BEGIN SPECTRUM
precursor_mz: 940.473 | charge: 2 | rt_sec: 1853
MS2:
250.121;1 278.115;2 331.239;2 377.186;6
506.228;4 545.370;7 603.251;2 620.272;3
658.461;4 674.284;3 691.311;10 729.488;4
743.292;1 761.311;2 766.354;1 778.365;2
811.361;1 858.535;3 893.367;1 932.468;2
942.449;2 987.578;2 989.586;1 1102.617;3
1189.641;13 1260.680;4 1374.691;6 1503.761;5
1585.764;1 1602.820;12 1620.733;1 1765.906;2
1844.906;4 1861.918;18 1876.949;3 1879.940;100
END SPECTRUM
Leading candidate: NYVENASDEEAITLAIK
Match confidence: secure, 99%
Mods: none
Elemental formula: C81H130N20O31
Calculated mass: 1878.9211 Da
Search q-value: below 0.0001
Protein match: Proteasome subunit alpha type (L914_03943, W2HBV4)
Species: Phytophthora nicotianae
Measured neutral mass: 1878.931 Da
Order not shown by the fragments: T13-L14, I16-K17
Identified fragments: 250.12 a2, 278.12 b2, 331.24 y3, 377.19 b3, 506.23 b4, 545.37 y5, 603.25 b5-NH3, 620.27 b5, 658.46 y6, 674.28 b6-NH3, 691.31 b6, 729.49 y7, 761.31 b7-NH3, 858.54 y8, 893.37 b8, 987.58 y9, 1102.62 y10, 1189.64 y11, 1260.68 y12, 1503.76 y14, 1602.82 y15, 1620.73 b15, 1765.91 y16, 1879.94 precursor

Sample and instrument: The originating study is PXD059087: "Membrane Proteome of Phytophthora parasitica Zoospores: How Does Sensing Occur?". The sample was obtained from Phytophthora nicotianae. The proteins were cleaved with trypsin. MS used: timsTOF Pro.